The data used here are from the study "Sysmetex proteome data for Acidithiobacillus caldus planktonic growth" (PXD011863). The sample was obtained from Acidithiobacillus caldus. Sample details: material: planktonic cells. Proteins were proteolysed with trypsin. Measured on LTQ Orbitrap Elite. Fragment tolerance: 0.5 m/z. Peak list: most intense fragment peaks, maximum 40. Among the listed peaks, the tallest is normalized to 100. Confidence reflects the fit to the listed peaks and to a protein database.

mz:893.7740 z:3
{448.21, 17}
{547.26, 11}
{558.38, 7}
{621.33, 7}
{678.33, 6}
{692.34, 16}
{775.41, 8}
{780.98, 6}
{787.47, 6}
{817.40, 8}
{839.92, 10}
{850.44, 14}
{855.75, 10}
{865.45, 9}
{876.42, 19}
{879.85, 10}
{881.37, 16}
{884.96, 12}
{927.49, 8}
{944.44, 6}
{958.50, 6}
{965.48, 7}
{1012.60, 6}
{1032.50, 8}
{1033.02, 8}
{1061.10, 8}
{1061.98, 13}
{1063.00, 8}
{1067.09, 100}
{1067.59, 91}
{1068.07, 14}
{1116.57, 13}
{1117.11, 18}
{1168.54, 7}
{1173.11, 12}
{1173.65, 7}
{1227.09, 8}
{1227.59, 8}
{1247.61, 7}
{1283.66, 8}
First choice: (carb)-GAYLVPLNEDFAVGPYLSYQYTR (0.40) or anything else (0.60)
Matched peaks: [(448.21, "b4+"), (547.26, "b5+"), (558.38, "b10++"), (817.40, "y6+"), (1067.09, "y18++"), (1116.57, "y19++"), (1173.11, "y20++"), (1247.61, "y10+")]